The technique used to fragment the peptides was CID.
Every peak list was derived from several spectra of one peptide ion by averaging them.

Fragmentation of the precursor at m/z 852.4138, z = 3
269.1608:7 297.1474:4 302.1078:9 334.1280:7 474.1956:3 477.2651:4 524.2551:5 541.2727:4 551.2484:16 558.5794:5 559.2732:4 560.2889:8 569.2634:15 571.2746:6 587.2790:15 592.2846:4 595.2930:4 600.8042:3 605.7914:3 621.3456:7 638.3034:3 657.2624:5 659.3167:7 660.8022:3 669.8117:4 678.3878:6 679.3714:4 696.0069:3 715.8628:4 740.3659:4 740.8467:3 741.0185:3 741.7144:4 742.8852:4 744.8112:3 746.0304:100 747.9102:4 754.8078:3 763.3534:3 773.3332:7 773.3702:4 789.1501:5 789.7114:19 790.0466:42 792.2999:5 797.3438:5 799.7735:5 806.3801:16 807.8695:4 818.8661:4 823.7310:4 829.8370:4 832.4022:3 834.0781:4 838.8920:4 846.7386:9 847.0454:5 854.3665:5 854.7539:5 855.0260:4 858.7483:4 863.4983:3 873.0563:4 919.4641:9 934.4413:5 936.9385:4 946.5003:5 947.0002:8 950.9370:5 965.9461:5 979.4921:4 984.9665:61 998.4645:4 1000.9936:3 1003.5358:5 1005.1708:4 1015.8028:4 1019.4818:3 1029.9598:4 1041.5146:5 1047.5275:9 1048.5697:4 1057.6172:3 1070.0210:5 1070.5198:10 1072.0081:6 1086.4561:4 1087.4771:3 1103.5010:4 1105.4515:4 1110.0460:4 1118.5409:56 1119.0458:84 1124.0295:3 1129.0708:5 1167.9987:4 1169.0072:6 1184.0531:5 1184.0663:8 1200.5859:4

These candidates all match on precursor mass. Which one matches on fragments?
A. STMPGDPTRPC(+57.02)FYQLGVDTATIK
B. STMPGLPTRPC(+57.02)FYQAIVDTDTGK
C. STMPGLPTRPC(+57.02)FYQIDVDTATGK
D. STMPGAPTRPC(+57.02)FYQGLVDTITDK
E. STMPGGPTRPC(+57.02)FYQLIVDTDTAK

C, STMPGLPTRPC(+57.02)FYQIDVDTATGK. The number of matched b and y ions is 6 for A, 13 for B, 16 for C, 5 for D and 6 for E.

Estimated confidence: very strong, 99%
Assignments:
746.0304: y20 3+
1119.0458: y20 2+ isotope
984.9665: y17 2+
1118.5409: y20 2+
790.0466: y21 3+ isotope
789.7114: y21 3+
806.3801: y8
587.2790: b6
569.2634: b6-H2O
1070.5198: y19 2+ isotope
846.7386: precursor-NH3 3+
919.4641: y9
1047.5275: y10
302.1078: b3-H2O
1184.0663: y21 2+
1070.0210: y19 2+
1041.5146: y18 2+
524.2551: y10 2+
807.8695: y14 2+
1110.0460: y20-NH3 2+
477.2651: y5
818.8661: b14 2+
592.2846: y6
605.7914: y11 2+
474.1956: b5